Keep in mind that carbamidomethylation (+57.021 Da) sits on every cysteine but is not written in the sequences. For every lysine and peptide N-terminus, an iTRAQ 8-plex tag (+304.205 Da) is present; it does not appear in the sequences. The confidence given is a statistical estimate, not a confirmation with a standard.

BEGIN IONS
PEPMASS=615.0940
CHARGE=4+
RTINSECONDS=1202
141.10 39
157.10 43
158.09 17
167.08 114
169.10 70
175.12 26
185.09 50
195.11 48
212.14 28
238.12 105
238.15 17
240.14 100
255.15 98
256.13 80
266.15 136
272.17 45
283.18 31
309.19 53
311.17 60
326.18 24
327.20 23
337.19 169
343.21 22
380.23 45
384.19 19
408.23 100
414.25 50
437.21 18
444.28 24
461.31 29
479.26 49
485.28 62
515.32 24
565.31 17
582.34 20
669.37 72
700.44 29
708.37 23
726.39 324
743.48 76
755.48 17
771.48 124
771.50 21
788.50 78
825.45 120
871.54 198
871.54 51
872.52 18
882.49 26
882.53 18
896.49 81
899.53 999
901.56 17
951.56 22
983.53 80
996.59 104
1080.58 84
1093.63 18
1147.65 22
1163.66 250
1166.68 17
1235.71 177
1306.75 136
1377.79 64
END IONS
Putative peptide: RAPAAQPPAAAAPSAVGSPAAAPR
Match probability: 99%
Alternative assignments: none close
Modifications: only the fixed ones
Precursor mass error: -3.5 ppm
Share of listed intensity explained: 82%
Bond coverage: 20 of 23
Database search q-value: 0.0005
Observed mass: 2456.347 Da
Residues whose order the peaks leave open: A2-A4
What each peak is: y1 +R 175.12, y2 +P 272.17, y3 +A 343.21, y4 +A 414.25, y5 +A 485.28, y6 +P 582.34, y7 +S 669.37, y8 +G 726.39, y9 +V 825.45, y10 +A 896.49, y11 +S 983.53, y12 +P 1080.58, b1 +R 461.31, b4 +APA 700.44, b5 +A 771.48, b6 +Q 899.53, b7 +P 996.59, b8 +P 1093.63, b10 +AA 1235.71, b11 +A 1306.75, b12 +A 1377.79, y1-NH3 158.09, y2-NH3 255.15, y3-NH3 326.18, y6-NH3 565.31, y8-H2O 708.37, b2-NH3 515.32, b9-NH3 1147.65, a5 743.48, a6 871.54, int AP-CO 141.10, int VG 157.10, int PS-H2O 167.08, int AP 169.10, int PS 185.09, int PP 195.11, int APS-H2O 238.12, int APA 240.14, int APS 256.13, int PPA 266.15, int APAA 311.17, int PPAA 337.19, int PPAAA 408.23, int PPAAAA 479.26

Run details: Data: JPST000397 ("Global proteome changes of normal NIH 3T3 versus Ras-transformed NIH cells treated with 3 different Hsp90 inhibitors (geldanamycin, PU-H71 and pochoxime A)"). The sample was taken from Mus musculus. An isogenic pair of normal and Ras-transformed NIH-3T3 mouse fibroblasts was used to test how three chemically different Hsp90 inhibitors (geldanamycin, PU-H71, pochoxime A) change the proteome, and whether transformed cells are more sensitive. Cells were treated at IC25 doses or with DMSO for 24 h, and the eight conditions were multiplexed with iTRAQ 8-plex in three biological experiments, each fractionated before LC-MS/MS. Sample conditions: material: cultured fibroblast cells; time: 24 h treatment; medium: DMEM with 10% fetal bovine serum; mixed in run: normal NIH-3T3 and Ras-transformed NIH-3T3 cells treated with vehicle (DMSO), geldanamycin, PU-H71 or pochoxime A. The protein sample was treated with trypsin for digestion. What were the spectra measured on? TripleTOF 5600.